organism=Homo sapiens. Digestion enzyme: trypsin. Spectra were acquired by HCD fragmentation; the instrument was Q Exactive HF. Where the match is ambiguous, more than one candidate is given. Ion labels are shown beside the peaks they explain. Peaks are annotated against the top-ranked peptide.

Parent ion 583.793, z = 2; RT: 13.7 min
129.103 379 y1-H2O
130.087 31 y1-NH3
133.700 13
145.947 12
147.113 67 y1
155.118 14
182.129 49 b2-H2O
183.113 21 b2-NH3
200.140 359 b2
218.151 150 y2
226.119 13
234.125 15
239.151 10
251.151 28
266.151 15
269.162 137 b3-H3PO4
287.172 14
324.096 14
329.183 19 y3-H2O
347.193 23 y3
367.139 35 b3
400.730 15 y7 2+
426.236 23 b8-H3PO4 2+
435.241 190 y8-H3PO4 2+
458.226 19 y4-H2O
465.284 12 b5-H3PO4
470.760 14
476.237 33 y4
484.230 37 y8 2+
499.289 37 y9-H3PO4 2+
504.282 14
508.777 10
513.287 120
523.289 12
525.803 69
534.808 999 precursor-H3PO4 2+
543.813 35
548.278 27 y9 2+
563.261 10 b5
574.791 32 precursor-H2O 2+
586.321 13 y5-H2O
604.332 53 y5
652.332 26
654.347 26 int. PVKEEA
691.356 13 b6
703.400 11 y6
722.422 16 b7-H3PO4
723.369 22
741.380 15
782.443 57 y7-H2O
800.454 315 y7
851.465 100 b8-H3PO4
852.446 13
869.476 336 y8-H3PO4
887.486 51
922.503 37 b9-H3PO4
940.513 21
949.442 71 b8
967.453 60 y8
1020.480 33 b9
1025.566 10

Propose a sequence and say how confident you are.
  AKS[+79.9663]PVKEEAK	0.90

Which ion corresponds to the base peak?
m/z: 534.808 | Ion: precursor-H3PO4 2+ | Description: the whole peptide after loss of phosphoric acid

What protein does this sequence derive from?
Neurofilament heavy polypeptide (NEFH, P12036), residues 516 to 525.